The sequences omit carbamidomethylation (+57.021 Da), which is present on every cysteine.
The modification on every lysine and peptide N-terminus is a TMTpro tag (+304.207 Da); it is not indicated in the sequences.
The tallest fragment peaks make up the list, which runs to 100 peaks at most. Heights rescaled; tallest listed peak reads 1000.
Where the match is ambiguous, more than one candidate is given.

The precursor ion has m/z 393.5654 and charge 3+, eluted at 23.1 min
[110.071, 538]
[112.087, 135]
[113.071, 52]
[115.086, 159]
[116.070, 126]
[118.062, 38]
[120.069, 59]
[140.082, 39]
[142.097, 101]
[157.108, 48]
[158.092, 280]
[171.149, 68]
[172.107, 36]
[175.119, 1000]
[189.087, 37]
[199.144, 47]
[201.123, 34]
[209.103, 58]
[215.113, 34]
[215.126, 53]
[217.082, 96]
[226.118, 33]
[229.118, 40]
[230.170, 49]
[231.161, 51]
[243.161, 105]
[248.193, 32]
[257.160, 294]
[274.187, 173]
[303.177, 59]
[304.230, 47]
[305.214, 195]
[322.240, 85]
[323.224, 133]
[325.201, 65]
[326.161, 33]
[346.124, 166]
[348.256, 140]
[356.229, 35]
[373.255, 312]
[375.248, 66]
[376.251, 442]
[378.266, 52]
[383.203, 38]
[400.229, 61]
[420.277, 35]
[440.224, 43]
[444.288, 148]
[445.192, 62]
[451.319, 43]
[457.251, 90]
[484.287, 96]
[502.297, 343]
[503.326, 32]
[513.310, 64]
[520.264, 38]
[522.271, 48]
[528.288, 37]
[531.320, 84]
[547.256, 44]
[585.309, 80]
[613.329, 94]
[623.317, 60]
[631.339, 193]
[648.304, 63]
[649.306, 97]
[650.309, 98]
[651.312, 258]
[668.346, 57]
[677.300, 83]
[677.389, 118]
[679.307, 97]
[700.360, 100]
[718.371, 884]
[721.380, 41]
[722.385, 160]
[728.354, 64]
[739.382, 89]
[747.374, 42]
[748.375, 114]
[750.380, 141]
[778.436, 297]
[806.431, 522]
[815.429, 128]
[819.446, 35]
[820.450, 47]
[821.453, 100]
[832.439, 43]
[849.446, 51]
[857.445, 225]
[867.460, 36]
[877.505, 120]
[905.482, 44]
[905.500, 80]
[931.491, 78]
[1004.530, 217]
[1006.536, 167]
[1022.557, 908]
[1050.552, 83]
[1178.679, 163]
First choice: RSEEVVR
Posterior probability: 0.99
Mods: only the fixed ones
Formula: C43[13C]7H88N14[15N]2O16
Precursor mass error: +0.3 ppm
Matched intensity: 44%
Cleavages seen: 6 of 6
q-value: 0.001
Protein: Tax1-binding protein 3 (Tax1bp3, Q9DBG9)
Residues: 100-106
Taxon: Mus musculus
Measured neutral mass: 1177.674 Da
Order taken from the database: none
Ion assignments: imm. R-NH3 (112.087); y1-H2O (157.108); y1-NH3 (158.092); y1 (175.119); b1^2+ (231.161); y2-NH3 (257.160); y2 (274.187); cleaved tag (305.214); int SEE (346.124); y3-NH3 (356.229); y3 (373.255); int SEEV (445.192); y4-H2O (484.287); y4 (502.297); b2-NH3 (531.320); y5-H2O (613.329); y5 (631.339); b3 (677.389); y6-H2O (700.360); y6 (718.371); a4 (778.436); b4 (806.431); a5 (877.505); b5 (905.500); parent (1178.679)

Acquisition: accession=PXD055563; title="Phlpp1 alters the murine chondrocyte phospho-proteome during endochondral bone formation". Sample from Mus musculus. Sample details: material: chondrocytes; extract: total protein (unenriched); fraction: 01. The digesting enzyme was trypsin. Which instrument? Orbitrap Fusion Lumos.